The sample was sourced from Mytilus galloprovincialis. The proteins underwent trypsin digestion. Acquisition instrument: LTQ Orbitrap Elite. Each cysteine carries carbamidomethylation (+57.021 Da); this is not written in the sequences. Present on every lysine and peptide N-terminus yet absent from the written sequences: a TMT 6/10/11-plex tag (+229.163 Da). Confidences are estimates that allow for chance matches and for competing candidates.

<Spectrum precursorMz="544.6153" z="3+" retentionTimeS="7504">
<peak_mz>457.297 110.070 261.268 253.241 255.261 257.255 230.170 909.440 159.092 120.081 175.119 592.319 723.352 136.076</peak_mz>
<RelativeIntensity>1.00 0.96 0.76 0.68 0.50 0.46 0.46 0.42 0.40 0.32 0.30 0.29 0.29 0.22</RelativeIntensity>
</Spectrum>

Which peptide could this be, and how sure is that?
LNHEWMNFGVR, 99%

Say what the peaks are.
imm H = 110.070, imm F = 120.081, imm W = 159.092, y(1) = 175.119, intact tag = 230.170, b(2) = 457.297, y(5) = 592.319, y(7) = 909.440